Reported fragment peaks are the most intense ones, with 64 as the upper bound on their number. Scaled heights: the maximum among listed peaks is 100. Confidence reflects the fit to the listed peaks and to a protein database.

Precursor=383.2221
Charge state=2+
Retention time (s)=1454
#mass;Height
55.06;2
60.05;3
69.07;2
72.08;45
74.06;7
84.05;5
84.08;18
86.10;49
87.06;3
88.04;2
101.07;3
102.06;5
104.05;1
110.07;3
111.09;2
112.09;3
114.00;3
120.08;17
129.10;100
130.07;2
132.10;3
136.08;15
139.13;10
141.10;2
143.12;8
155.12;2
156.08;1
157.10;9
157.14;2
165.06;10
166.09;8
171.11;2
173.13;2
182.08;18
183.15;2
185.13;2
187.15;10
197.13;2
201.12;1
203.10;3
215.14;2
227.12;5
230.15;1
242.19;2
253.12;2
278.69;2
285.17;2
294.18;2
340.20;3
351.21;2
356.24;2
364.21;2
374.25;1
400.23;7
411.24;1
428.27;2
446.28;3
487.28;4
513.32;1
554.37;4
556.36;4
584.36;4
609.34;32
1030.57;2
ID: GVSRIAY - probable, 90%
Modified residues: none | Elemental formula: C34H56N10O10 | Monoisotopic mass: 764.4181 Da | Precursor error: +15.1 ppm | Backbone bonds with an ion: 4 of 6 | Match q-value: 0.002 | Protein's organism: Schistosoma japonicum | Neutral mass: 764.430 Da
Ion assignments:
ion	m/z
y1	182.08
y2	253.12
y5	609.34
b2	157.10
b4	400.23
b5	513.32
b6	584.36
a2	129.10
a6	556.36
IA-CO internal	157.14
IA internal	185.13
SRIA internal	428.27
imm. S	60.05
imm. V	72.08
imm. L/I	86.10
imm. R-NH3	112.09
imm. Y	136.08

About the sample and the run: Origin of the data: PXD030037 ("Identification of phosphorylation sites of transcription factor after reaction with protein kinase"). The sample originates from Malus domestica. The sample: extract: in-gel chymotrypsin digest. The protease here was chymotrypsin. Instrument used: Q Exactive.